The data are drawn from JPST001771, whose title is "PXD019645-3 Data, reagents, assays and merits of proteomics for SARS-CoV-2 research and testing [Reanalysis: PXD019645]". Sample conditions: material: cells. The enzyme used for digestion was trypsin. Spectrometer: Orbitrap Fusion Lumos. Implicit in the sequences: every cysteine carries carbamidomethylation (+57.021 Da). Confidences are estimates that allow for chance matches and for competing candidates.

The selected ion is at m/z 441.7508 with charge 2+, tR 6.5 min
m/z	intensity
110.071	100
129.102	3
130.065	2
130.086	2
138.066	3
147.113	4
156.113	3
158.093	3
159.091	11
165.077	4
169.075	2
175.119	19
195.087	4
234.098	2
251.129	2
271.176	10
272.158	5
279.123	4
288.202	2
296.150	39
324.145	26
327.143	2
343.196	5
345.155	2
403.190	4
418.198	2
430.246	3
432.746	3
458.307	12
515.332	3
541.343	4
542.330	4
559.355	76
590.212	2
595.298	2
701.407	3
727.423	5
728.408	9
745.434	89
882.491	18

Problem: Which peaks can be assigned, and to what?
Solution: y1 175.119, y2 288.202, y4 458.307, y5 559.355, y6 745.434, b2 324.145, b5 595.298, y1-17 158.093, y2-17 271.176, y5-18 541.343, y5-17 542.330, y6-18 727.423, y6-17 728.408, a2 296.150, p-18^2+ 432.746, p 882.491, TGI internal 272.158, WTG-18 internal 327.143, WTG internal 345.155, Imm-H 110.071, Imm-W 159.091

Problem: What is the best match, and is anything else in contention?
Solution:
  HWTGILR 0.99

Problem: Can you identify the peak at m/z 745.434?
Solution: The m/z 745.434 peak is y6, meaning the last 6 residues (WTGILR), charge 1+.

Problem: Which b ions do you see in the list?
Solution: b2 and b5.

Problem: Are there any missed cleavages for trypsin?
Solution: No missed sites.

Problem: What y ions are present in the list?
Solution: y1, y2, y4, y5 and y6.